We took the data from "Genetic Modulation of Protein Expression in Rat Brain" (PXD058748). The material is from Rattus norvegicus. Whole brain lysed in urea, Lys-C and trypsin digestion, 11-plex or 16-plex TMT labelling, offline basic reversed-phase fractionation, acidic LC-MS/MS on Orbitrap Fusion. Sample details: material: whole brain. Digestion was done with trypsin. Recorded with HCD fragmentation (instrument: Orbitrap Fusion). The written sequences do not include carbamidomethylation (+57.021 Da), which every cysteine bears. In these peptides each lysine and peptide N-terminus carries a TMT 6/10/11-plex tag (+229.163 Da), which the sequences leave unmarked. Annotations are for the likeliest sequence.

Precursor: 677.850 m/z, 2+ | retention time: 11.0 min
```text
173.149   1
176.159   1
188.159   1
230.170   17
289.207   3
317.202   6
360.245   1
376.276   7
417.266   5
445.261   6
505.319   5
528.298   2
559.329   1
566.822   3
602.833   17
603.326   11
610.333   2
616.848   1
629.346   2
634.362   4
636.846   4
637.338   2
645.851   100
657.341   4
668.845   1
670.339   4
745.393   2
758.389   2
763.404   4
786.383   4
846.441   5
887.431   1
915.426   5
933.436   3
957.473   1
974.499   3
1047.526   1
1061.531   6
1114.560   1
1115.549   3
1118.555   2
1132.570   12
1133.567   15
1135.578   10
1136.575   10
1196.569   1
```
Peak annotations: {"y1 +K": 376.276, "y2 +E": 505.319, "y3 +E": 634.362, "y4 +E": 763.404, "b1 +S": 317.202, "b2 +Q": 445.261, "y4-H2O": 745.393, "y5-CH4SO": 846.441, "y6-CH4SO": 974.499, "b3-CH4SO": 528.298, "b4-CH4SO": 657.341, "b5-CH4SO": 786.383, "b6-CH4SO": 915.426, "a1": 289.207, "a2": 417.266, "parent-CH4SO++": 645.851, "parent-H2O++": 668.845, "cleaved tag": 230.170}
Best candidate: SQM[+15.9949]EEEK
Confidence: highly likely
Also possible: none
Intensity explained: 60%
Bond coverage: 6 of 6
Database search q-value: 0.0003
Precursor neutral mass: 1353.685 Da